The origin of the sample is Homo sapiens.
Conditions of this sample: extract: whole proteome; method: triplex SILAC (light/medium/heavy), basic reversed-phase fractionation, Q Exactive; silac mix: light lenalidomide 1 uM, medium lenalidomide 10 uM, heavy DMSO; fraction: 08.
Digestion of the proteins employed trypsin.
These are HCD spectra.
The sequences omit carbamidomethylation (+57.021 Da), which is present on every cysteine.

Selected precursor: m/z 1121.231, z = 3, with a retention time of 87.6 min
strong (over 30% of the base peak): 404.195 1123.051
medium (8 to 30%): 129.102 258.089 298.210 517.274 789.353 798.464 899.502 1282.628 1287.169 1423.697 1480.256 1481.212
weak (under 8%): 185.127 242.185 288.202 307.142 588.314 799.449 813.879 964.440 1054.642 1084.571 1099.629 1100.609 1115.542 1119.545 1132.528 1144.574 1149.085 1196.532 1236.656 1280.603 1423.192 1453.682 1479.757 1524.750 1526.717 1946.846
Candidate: LKGCSNEPYFGSLTALVCQHSITPLALPCK
Certainty: good, 90%
Mods: only the fixed ones; Chemical formula: C148H237N39O44S3; Theoretical neutral mass: 3360.6669 Da; Bonds covered: 13 of 29; Organism: Homo sapiens; Observed mass: 3360.671 Da; Stretches of unproven order: L1-K2, G3-E7, P8-F10, G11-L13, T14-V17, C18-Q19, S21-I22, P24-L25, C29-K30
Labelled peaks: 307.142 = y2 | 404.195 = y3 | 517.274 = y4 | 588.314 = y5 | 798.464 = y7 | 899.502 = y8 | 1099.629 = y10 | 1236.656 = y11 | 1524.750 = y13 | 1287.169 = y23 2+ | 242.185 = b2 | 789.353 = b7 | 1196.532 = b10 | 1453.682 = b13 | 1282.628 = b23 2+ | 1423.192 = b26 2+ | 1479.757 = b27 2+ | 129.102 = y1-H2O | 1123.051 = b20-H2O 2+ | 1115.542 = precursor-NH3 3+ | 185.127 = int AL | 258.089 = int PC | 298.210 = int LAL | 1423.697 = b26 2+ 13C | 1480.256 = b27 2+ 13C